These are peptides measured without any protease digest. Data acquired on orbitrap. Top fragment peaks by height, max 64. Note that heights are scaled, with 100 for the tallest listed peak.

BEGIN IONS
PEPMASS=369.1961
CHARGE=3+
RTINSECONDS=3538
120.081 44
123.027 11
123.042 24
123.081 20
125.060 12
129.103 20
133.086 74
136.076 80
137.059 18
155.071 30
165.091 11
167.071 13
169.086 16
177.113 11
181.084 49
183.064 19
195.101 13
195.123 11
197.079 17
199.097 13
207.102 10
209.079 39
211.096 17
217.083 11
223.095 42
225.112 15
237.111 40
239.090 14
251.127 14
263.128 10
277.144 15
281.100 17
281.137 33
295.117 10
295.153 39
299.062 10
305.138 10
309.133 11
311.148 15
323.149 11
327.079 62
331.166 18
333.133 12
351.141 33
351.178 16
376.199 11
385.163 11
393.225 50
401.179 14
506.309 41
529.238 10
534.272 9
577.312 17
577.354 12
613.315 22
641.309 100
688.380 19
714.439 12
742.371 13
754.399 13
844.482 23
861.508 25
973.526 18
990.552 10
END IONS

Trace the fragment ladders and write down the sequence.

The precursor m/z of 369.1961 at charge 3+ translates to a neutral mass of 1104.566 Da.

The y-ion series, read from the C-terminus, with a start of 19.018 (water plus a proton):
y? 393.225: +374.207 = a stretch that the mass alone does not identify
y? 506.309: +113.084 = L/I
y? 861.508: +355.199 = a stretch that the mass alone does not identify
y? 990.552: +129.044 = E
From: last y ion; to: whole peptide (MH+); difference: 115.02 = D

b series, reading in from the N-terminus, initial value a proton (1.007):
b? 401.179: +400.172 = a stretch that the mass alone does not identify
b? 529.238: +128.059 = Q

The complement of y 861.508 lies 156.11 from b 401.179: R
The complement of y 506.309 lies 71.03 from b 529.238: A

Reading, N- to C-terminus: DERQAL(374.207 Da) (unresolved stretches are given as masses). Leu and Ile weigh the same, so both are written L.

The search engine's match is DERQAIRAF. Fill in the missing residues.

RAF accounts for the 374.207 gap (calc. 374.207).
Its calculated mass is 1104.568 Da, and the precursor gives 1104.566.

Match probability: 99%
Marked peaks: 393.225 y3 | 120.081 immonium F | 506.309 y4 | 861.508 y7 | 844.482 y7-NH3 | 688.380 y6-NH3 | 973.526 y8-NH3 | 401.179 b3 | 217.083 a2 | 376.199 y3-NH3 | 990.552 y8 | 529.238 b4